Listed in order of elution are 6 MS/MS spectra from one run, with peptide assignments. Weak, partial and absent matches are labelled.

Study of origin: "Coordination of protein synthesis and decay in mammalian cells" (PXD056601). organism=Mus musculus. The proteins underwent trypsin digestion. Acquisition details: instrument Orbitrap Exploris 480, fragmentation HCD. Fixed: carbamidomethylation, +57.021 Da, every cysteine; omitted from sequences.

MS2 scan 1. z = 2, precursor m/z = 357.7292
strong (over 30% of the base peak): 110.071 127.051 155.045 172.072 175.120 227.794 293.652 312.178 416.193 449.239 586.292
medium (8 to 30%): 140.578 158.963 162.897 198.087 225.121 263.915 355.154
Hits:
1) NGVLLAK, probability 0.60
2) something unlisted, probability 0.40
Ions assigned: {"b2-NH3": 155.05, "b2": 172.07}

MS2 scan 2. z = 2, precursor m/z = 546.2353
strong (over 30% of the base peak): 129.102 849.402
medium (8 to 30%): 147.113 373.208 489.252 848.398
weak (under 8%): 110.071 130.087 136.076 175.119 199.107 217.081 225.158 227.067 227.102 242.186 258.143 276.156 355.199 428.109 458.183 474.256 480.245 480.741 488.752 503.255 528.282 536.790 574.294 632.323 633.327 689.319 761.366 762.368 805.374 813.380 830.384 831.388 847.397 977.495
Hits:
1) EDGTDAEQAR, probability 0.90
Formula: C41H66N14O21
Error: +3.1 ppm
Taxon: Mus musculus
Stretches of unproven order: E1-D2, G3-T4, E7-A9
Ions assigned: {"y1": 175.12, "a2": 217.08, "b2-H2O": 227.07, "y4": 503.26, "y5": 574.29, "y6": 689.32, "y8": 847.40}
Probably co-isolated: LKSEGTTPEK, charge 2, m/z 545.29; its peaks: y1 147.11, b2 242.19, y2 276.16, y3 373.21, y4 474.26, y6 632.32, y7 761.37, y8 848.40

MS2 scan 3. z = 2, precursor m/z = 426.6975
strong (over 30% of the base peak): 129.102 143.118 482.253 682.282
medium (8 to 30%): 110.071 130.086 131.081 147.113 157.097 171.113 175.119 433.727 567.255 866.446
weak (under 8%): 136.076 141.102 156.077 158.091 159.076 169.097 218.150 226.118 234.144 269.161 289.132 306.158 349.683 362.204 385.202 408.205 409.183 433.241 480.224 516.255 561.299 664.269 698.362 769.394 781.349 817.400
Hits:
1) AVDSSSMR, probability 0.99
Formula: C32H57N11O14S
Error: -0.3 ppm
Taxon: Mus musculus
Stretches of unproven order: none
Ions assigned: {"a2": 143.12, "y1-NH3": 158.09, "b2": 171.11, "y1": 175.12, "y2-NH3": 289.13, "y2": 306.16, "y4": 480.22, "y5": 567.26, "y6-H2O": 664.27, "y6": 682.28, "y7": 781.35}
Probably co-isolated: GVSAPPAHQASGAK, charge 3, m/z 426.56; its peaks: y1 147.11, b2 157.10, y2 218.15, y4 362.20, y5 433.24, y6 561.30, y7 698.36, y8 769.39, y9 866.45

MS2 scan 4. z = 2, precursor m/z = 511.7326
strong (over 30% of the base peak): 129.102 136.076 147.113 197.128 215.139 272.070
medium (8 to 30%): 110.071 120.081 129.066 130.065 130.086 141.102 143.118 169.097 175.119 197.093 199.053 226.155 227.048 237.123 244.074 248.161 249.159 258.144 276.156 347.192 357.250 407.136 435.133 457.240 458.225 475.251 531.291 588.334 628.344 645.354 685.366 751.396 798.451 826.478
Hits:
1) CELDIMNK, probability 0.60
2) something unlisted, probability 0.40
Ions assigned: {"y1-H2O": 129.10, "y1-NH3": 130.09, "y1": 147.11, "b2-H2O": 272.07}
Probably co-isolated: EIPKEHLGPPWTK, charge 3, m/z 511.28; its peaks: y2 248.16, y4 531.29, y5 628.34, y6 685.37, y7 798.45

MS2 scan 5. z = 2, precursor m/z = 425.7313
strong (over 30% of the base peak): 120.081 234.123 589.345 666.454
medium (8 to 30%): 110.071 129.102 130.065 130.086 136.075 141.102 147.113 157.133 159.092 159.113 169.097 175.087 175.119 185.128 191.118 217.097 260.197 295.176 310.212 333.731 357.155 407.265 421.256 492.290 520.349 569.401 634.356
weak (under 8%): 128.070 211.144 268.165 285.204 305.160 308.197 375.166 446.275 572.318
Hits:
1) NFPAVFR, probability 0.99
Formula: C41H59N11O9
Error: -2.0 ppm
Taxon: Mus musculus
Stretches of unproven order: N1-F2, V5-F6
Ions assigned: {"immonium F": 120.08, "PA-CO internal": 141.10, "PA internal": 169.10, "y1": 175.12, "a2": 234.12, "PAV internal": 268.17, "y5^2+": 295.18, "y2-NH3": 305.16, "y3": 421.26, "y4": 492.29, "y5-NH3": 572.32, "y5": 589.35}

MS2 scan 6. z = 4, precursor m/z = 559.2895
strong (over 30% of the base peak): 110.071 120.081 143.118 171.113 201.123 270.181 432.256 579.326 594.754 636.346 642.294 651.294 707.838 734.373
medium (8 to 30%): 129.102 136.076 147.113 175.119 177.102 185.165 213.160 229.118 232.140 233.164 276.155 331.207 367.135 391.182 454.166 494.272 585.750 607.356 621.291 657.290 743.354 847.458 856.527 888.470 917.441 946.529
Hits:
1) DNHSPEVQHGSLLALGFTVGR, probability 0.99
Formula: C97H152N30O31
Error: +2.2 ppm
Taxon: Mus musculus
Stretches of unproven order: D1-H3, P5-S11
Ions assigned: {"immonium H": 110.07, "immonium F": 120.08, "y1": 175.12, "SL internal": 201.12, "EV internal": 229.12, "y2": 232.14, "y3": 331.21, "b3": 367.14, "y4": 432.26, "b4": 454.17, "y5": 579.33, "b11-H2O^2+": 585.75, "b11^2+": 594.75, "y6": 636.35, "b12-H2O^2+": 642.29, "b12^2+": 651.29, "b13^2+": 707.84, "b14^2+": 743.35}
Probably co-isolated: GIVILMVDEK, charge 2, m/z 558.82; its peaks: y1 147.11, b2 171.11, b3 270.18, y2 276.16, y3 391.18, y5 621.29, y6 734.37, y7 847.46, y8 946.53